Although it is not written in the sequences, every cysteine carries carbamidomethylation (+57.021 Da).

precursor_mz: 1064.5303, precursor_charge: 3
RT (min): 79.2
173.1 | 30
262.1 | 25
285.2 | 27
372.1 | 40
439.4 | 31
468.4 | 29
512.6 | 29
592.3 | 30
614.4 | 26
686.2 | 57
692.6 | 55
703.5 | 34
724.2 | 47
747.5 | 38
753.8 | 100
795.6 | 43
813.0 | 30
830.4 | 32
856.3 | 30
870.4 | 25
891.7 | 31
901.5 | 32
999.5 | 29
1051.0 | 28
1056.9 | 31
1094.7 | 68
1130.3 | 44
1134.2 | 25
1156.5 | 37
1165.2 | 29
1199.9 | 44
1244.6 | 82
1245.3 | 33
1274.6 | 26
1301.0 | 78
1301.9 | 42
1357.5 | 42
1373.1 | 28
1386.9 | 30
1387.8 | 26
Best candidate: IRNPNTGEFESVVSRDGQSLAASALIGCTAA
Match confidence: 0.90
Chemical formula: C133H219N41O48S
Backbone bonds with an ion: 6 of 30
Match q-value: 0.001
What each peak is:
- b24++, 1244.6
- b25++, 1301.0
- b26++, 1357.5
- b16++, 901.5
- y6+, 592.3
- b22++, 1165.2
- b11-H2O++ or b17-H2O+++, 614.4
- y3+, 262.1

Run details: The sample analysed here came from Methylorubrum extorquens PA1. Experimental condition: strain: PA1; material: bacterial cells. The digesting enzyme was trypsin. The mass spectrometer used was Orbitrap Fusion, with HCD as the fragmentation method. Fragment m/z values are accurate only to about 0.5.